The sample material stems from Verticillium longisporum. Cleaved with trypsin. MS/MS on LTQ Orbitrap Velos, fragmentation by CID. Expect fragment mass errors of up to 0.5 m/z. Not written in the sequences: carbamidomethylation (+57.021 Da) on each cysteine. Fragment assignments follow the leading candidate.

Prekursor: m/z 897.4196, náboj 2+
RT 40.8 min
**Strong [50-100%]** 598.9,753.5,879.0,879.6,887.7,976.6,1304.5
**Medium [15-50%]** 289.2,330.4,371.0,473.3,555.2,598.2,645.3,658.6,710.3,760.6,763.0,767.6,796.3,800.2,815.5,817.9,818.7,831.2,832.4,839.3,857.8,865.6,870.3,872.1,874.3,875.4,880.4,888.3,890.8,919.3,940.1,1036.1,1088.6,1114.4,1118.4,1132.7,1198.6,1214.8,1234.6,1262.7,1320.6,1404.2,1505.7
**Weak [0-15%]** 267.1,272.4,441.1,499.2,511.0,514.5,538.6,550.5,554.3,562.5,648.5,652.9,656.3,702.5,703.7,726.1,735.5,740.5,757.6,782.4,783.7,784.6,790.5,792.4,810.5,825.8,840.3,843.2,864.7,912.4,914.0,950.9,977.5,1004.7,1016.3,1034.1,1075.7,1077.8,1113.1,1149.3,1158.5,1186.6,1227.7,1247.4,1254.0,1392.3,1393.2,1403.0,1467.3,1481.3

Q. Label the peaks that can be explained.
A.
y13: 1304.5
y9: 976.6
y8: 875.4
y7: 760.6
y6: 645.3
y2: 289.2
b16: 1505.7
precursor-H2O 2+: 888.3
y11: 1132.7
y4: 473.3
b10: 919.3
y13 2+: 652.9
y10: 1075.7
y14 2+: 702.5
y9 isotope: 977.5
b12: 1149.3
y10 2+: 538.6
y12: 1247.4

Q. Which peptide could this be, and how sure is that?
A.
* DFGAVGDGVTDDTAAINR | 99%